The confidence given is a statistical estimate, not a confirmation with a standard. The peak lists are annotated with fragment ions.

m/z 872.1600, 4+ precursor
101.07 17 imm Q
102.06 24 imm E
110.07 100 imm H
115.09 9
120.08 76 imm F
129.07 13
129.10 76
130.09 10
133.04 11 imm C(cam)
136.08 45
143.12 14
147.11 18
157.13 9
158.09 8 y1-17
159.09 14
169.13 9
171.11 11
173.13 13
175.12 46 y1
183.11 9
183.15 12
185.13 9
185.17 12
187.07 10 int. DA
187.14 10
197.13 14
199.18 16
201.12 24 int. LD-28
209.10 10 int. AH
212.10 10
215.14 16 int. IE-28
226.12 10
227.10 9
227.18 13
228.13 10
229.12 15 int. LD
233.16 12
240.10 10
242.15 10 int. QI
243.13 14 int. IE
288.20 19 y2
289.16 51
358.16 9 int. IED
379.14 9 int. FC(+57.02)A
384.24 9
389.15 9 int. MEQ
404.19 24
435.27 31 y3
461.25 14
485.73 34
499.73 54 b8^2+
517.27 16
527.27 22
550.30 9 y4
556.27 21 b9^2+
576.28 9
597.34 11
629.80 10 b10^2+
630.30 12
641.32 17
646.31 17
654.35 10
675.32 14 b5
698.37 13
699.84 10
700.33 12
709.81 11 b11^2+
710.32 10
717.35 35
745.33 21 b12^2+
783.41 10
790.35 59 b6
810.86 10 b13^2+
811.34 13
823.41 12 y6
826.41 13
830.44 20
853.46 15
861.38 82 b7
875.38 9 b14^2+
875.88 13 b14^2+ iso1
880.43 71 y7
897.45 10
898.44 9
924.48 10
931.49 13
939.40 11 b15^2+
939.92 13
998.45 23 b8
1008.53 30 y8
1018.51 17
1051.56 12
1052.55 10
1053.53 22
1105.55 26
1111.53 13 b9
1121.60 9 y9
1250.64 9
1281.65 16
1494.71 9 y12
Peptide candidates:
1. RFQQDDAHIFC(+57.02)AMEQIEDEIKGC(+57.02)LDFLR as its M+1 isotope	90%
Modified residues: carbamidomethylation on C11 and carbamidomethylation on C23 | Calculated monoisotopic mass: 3483.6010 Da | Intensity explained: 50% | Bonds covered: 20 of 27 | Neutral mass: 3484.611 Da (M+1 peak)

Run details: The sample analysed here came from Homo sapiens. The sample: material: primary fibroblasts; treatment: untreated control; extract: cytoplasmic fraction; method: LC-MS/MS data-dependent, Q Exactive, label-free. Peptides were produced with trypsin as the protease. Dissociation method: HCD.